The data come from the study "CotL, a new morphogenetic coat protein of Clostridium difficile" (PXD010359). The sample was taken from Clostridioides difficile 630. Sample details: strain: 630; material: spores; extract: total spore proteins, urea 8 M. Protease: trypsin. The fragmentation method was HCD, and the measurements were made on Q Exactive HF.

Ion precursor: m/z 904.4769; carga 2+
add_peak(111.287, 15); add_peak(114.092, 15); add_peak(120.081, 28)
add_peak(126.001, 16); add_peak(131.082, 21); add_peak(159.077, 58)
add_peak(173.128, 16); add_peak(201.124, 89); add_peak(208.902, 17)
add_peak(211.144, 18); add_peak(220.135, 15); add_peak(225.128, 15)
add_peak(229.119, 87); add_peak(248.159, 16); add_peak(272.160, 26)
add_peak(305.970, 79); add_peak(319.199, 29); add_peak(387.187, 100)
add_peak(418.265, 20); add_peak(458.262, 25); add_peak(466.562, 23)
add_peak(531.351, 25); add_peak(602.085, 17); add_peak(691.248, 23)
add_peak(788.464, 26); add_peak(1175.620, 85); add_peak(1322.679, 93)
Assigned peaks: 120.08 imm. F, 131.08 a(2)+, 159.08 b(2)+, 201.12 internal-LD-CO, 229.12 internal-LD, 248.16 y(2)+, 272.16 b(3)+, 319.20 y(3)+, 387.19 b(4)+, 418.27 y(4)+, 531.35 y(5)+, 788.46 y(7)+, 1175.62 y(11)+, 1322.68 y(12)+
ID: SALDVFGSGWAWLVATK (90%)
Mass error: +4.9 ppm; Backbone bonds with an ion: 10 of 16; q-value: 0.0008; Protein match: Superoxide dismutase (sodA, Q186I6); Protein positions: 150-166; Species: Clostridioides difficile; Neutral mass: 1806.939 Da; Order not shown by the fragments: S1-A2, G7-W10, A11-W12, T16-K17